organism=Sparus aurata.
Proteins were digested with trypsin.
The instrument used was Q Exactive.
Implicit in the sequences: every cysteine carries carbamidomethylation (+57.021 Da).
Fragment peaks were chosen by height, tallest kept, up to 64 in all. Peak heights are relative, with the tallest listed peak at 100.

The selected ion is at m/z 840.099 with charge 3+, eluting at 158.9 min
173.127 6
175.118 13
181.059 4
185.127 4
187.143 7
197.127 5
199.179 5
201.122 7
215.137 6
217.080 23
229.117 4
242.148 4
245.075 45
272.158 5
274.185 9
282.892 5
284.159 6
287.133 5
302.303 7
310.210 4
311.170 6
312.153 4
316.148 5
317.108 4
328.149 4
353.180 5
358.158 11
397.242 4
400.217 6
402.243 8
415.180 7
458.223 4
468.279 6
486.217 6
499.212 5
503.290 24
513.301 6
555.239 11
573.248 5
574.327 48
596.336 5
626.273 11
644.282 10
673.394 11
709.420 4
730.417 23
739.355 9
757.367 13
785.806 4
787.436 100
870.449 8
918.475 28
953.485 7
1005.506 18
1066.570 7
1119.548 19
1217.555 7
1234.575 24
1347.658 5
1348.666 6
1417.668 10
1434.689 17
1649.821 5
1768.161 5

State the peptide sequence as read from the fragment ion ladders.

From precursor m/z 840.099 and charge 3+, the neutral mass comes to 2517.275 Da.

Reading from the C-terminal end, the y series starts at water plus a proton (19.018):
y1 175.118: +156.100 = R
y2 274.185: +99.067 = V
y3 402.243: +128.058 = Q
y4 503.290: +101.047 = T
y5 574.327: +71.037 = A
y6 673.394: +99.067 = V
y7 730.417: +57.023 = G
y8 787.436: +57.019 = G
y9 918.475: +131.039 = M
y10 1005.506: +87.031 = S
y11 1119.548: +114.042 = N
y12 1234.575: +115.027 = D
y13 1347.658: +113.083 = L/I
y14 1434.689: +87.031 = S
The last y ion falls 1083.59 short of MH+, which corresponds to residues left unassigned

b series, read from the N-terminus, beginning at a proton (1.007):
b2 245.075: +244.068 = a gap consistent with D + E
b3 358.158: +113.083 = L/I
b4 415.180: +57.022 = G
b5 486.217: +71.037 = A
b6 573.248: +87.031 = S
b7 644.282: +71.034 = A
b8 757.367: +113.085 = L/I
b9 870.449: +113.082 = L/I

b 870.449 plus y 1434.689 differs from the neutral mass plus two protons by 214.15 = a gap consistent with L/I + T

Putting the steps together: <gap 244.068>LGASALL<gap 214.15>SLDNSMGGVATQVR. This is not a full sequence. Read L as L or I.

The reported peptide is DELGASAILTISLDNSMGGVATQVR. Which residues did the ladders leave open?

- DE: calculated 244.070, observed 244.068
- TI: calculated 214.132, observed 214.15
Total: 2517.274 Da calculated, 2517.275 Da from the precursor.

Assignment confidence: firm
Peaks accounted for:
* 173.13 = IS-CO internal
* 175.12 = y1
* 185.13 = AI internal
* 187.14 = LT-CO internal
* 197.13 = LT-H2O internal
* 201.12 = IS internal
* 215.14 = LT internal
* 217.08 = a2
* 229.12 = LD internal
* 242.15 = LGA internal
* 245.08 = b2
* 272.16 = SAI internal
* 274.19 = y2
* 287.13 = GASA internal
* 316.15 = SLD internal
* 317.11 = DNS internal
* 358.16 = b3
* 400.22 = VATQ internal
* 402.24 = y3
* 415.18 = b4
* 458.22 = a5
* 486.22 = b5
* 503.29 = y4
* 555.24 = b6-H2O
* 573.25 = b6
* 574.33 = y5
* 626.27 = b7-H2O
* 644.28 = b7
* 673.39 = y6
* 730.42 = y7
* 739.36 = b8-H2O
* 757.37 = b8
* 787.44 = y8
* 870.45 = b9
* 918.48 = y9
* 953.49 = b10-H2O
* 1005.51 = y10
* 1066.57 = b11-H2O
* 1119.55 = y11
* 1217.56 = y12-NH3
* 1234.58 = y12
* 1347.66 = y13
* 1348.67 = y13 M+1
* 1417.67 = y14-NH3
* 1434.69 = y14